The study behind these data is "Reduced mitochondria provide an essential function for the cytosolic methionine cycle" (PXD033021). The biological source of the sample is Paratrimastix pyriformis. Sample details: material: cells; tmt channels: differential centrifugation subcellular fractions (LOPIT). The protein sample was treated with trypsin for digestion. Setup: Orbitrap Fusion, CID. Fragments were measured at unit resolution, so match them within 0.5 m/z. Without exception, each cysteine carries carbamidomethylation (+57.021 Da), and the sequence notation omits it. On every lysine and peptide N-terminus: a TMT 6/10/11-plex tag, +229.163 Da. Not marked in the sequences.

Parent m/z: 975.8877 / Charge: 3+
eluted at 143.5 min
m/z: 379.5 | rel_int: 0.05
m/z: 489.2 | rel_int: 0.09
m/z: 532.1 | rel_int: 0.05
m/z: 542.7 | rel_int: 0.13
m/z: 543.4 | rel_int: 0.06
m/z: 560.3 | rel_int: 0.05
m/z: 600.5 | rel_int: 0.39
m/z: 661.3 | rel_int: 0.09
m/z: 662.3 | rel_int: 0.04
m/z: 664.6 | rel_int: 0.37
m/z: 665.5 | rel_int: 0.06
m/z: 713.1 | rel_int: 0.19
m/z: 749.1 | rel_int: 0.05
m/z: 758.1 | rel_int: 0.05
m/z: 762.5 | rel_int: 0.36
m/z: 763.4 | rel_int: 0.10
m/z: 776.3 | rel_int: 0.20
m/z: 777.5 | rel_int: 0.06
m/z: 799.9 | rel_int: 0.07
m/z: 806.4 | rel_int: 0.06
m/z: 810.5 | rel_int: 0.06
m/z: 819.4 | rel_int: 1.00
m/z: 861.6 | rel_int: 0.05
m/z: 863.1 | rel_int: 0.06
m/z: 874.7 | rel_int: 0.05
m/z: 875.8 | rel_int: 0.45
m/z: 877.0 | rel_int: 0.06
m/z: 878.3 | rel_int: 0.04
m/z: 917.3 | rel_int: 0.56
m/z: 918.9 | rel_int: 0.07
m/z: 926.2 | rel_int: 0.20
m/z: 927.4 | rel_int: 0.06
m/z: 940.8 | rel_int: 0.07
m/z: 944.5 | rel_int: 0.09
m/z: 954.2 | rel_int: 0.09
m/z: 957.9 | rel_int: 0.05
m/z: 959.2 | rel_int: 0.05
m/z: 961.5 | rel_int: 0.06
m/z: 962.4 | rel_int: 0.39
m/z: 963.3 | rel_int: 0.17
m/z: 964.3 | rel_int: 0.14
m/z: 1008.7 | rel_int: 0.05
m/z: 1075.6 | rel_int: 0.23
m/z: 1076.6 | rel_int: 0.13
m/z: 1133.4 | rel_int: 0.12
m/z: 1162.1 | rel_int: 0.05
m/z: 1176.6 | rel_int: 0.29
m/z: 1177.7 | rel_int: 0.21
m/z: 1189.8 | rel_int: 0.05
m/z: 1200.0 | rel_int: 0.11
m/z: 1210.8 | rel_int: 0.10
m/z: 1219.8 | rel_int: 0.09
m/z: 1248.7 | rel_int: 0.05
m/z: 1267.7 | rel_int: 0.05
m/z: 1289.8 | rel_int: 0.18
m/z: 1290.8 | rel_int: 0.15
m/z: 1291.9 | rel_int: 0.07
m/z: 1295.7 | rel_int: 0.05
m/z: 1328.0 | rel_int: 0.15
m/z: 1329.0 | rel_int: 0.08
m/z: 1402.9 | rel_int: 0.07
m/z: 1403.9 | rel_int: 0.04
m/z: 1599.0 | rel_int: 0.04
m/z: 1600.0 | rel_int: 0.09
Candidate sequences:
- KAVVIDDQPVLLTLWDTAGQER [high, 99%]
Precursor error: +1.2 ppm
Explained intensity: 76%
Bond coverage: 13 of 21
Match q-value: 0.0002
From protein: Ras-related protein Rab-21 (PAPYR_3603, A0ABQ8UM07)
Position in protein: 43-64
Precursor neutral mass: 2924.641 Da
Residues the ladder does not order: K1-V3, V4-D7, G19-R22
Peak identities: b11(2+) (819.4); b13-H2O(2+) (917.3); b12(2+) (875.8); y8 (962.4); b7(2+) (600.5); b8(2+) (664.6); b10(2+) (762.5); y10 (1176.6); y9 (1075.6); y10 13C (1177.7); b13(2+) (926.2); y7 (776.3); b9(2+) (713.1); y11 (1289.8); y8 13C (963.3); b8 (1328.0); y11 13C (1290.8); y9 13C (1076.6); b16(2+) (1133.4); b7 (1200.0); y4 (489.2); y8-H2O (944.5); y6 (661.3); b8 13C (1329.0); y14(2+) (799.9); y12 (1402.9); y7 13C (777.5); b3(2+) (379.5); y5 (560.3); y14 (1599.0); y6 13C (662.3); y12 13C (1403.9)